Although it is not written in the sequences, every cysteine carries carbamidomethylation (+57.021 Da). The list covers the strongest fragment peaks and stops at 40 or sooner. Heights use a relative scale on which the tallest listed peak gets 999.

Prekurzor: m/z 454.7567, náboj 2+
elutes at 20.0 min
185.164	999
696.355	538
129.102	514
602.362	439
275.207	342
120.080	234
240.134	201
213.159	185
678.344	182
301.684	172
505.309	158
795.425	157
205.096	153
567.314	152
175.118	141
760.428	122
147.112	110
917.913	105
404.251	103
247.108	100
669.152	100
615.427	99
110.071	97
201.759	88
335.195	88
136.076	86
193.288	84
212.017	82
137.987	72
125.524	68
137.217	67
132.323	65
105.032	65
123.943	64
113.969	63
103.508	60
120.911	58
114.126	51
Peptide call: LVEYEKK
Probability: 99%
Not ruled out: none
Modified residues: none; Molecular formula: C42H69N9O13; Monoisotopic mass: 907.5015 Da; Mass error: -2.9 ppm; Share of listed intensity explained: 52%; Bond coverage: 6 of 6; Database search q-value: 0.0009; Precursor neutral mass: 907.499 Da
Labelled peaks: 129.10 -> y(1)-H2O | 136.08 -> Y immonium | 147.11 -> y(1) | 185.16 -> a(2) | 213.16 -> b(2) | 275.21 -> y(2) | 404.25 -> y(3) | 567.31 -> y(4) | 678.34 -> y(5)-H2O | 696.36 -> y(5) | 795.43 -> y(6)

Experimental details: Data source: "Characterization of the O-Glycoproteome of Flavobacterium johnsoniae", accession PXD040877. Sample origin: Flavobacterium johnsoniae UW101. Conditions of this sample: strain: UW101; extract: SDS-PAGE gel bands, trypsin digest. Proteins were digested with trypsin. Run on Orbitrap Fusion Lumos.